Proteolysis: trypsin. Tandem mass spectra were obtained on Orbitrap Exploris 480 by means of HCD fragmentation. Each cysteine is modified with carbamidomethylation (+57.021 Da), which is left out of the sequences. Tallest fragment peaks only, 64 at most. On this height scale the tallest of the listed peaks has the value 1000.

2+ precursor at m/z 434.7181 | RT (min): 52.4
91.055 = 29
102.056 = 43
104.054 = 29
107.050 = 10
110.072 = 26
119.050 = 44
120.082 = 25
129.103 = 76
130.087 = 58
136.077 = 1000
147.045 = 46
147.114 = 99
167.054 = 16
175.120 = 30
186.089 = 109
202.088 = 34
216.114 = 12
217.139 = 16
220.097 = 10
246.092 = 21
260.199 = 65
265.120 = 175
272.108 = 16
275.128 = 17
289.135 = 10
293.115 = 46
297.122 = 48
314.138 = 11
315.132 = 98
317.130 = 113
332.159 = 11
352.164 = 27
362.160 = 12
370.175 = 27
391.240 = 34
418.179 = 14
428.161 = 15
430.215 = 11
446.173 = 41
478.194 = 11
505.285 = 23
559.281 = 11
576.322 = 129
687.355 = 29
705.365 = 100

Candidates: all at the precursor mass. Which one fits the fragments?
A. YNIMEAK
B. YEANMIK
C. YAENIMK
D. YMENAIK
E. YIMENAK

The answer is YEANMIK, option B.

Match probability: 0.99
Ion assignments:
ion	m/z
immonium E	102.056
immonium M	104.054
y1-H2O	129.103
y1-NH3	130.087
immonium Y	136.077
y1	147.114
int(AN)	186.089
int(NM)	246.092
y2	260.199
a2	265.120
b2	293.115
int(EAN-H2O)	297.122
int(EAN)	315.132
int(ANM)	317.130
y3	391.240
int(ANMI)	430.215
int(EANM)	446.173
b4	478.194
y4	505.285
y5	576.322
y6-H2O	687.355
y6	705.365